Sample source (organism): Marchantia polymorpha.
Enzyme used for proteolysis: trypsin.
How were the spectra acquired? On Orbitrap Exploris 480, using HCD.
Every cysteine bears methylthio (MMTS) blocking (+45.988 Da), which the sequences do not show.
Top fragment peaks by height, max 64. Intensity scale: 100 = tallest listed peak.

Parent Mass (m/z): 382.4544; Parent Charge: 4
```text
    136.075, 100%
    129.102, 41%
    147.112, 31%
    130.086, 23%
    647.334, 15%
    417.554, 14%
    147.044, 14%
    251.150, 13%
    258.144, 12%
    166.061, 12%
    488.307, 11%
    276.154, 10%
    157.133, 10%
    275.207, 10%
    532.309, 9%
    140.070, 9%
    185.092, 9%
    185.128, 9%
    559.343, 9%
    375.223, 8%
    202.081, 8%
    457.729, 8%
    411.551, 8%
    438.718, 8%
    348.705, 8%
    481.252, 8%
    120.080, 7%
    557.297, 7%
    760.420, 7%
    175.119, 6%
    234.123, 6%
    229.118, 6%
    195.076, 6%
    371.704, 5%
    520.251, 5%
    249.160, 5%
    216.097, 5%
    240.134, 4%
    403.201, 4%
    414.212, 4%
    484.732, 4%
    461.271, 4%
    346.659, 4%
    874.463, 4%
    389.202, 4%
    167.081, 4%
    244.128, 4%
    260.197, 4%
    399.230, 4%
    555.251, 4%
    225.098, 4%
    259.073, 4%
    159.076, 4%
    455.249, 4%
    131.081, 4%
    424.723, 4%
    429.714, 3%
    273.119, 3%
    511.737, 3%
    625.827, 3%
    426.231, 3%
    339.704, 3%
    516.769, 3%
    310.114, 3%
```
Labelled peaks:
136.075,immonium Y
129.102,y1-H2O
147.112,y1
130.086,y1-NH3
417.554,y11+++
251.150,IH internal
258.144,y2-H2O
488.307,y4
276.154,y2
157.133,AI-CO internal
185.128,AI internal
559.343,y5
375.223,y3
348.705,y6++
557.297,y10++
229.118,VE internal
520.251,b9++
249.160,a2
216.097,SQ internal
414.212,b3
484.732,b8++
399.230,y7++
225.098,HS internal
455.249,y12+++
511.737,b9-NH3++
625.827,y11++
Proposed peptide: YIHSQTTHAIVEK
How sure: very high, 99%
Modified residues: none | Error: -0.3 ppm | Cleavages seen: 10 of 12 | Species: Marchantia polymorpha | Measured neutral mass: 1525.788 Da | Order not fixed by the main ion series: S4-T6